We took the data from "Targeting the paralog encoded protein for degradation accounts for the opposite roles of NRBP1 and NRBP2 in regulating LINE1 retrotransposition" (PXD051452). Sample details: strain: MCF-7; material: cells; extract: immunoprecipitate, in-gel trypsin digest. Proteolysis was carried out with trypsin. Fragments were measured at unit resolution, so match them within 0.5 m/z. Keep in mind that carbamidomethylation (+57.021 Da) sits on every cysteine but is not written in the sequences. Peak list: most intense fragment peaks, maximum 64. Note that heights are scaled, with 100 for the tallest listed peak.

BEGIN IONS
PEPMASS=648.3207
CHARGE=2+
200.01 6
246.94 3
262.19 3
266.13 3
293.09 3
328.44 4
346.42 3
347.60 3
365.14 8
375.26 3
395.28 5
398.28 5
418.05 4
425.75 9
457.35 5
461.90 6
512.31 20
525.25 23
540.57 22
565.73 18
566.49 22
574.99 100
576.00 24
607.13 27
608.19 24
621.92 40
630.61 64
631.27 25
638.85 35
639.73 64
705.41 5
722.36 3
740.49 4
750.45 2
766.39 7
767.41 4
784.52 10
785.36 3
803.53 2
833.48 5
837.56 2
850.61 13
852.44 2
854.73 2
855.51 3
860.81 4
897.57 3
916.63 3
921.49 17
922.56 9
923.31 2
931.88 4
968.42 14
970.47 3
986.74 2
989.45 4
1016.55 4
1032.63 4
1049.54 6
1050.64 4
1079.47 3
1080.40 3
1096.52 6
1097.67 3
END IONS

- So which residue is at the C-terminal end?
  Residue: glutamate (E).

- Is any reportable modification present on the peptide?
  The answer is no.

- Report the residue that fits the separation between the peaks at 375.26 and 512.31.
  The interval measures 137.05 and matches histidine (H), residue mass 137.06.

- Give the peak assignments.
  200.01 is b2 | 375.26 is y3 | 512.31 is y4 | 525.25 is b9^2 | 574.99 is b10^2 | 639.73 is precursor-H2O^2 | 722.36 is y6-H2O | 740.49 is y6 | 766.39 is b7-H2O | 784.52 is b7 | 785.36 is b7 isotope | 921.49 is b8 | 922.56 is b8 isotope | 968.42 is y8 | 1049.54 is b9 | 1050.64 is b9 isotope | 1079.47 is y9-NH3 | 1096.52 is y9 | 1097.67 is y9 isotope

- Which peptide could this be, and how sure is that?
  AQQNNVEHKVE, probability 99%

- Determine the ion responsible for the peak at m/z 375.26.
  The m/z 375.26 peak is y3, meaning the last 3 residues (KVE), charge 1+.

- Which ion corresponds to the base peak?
  The ion b10^2 accounts for m/z 574.99: the first 10 residues (AQQNNVEHKV), charge 2+.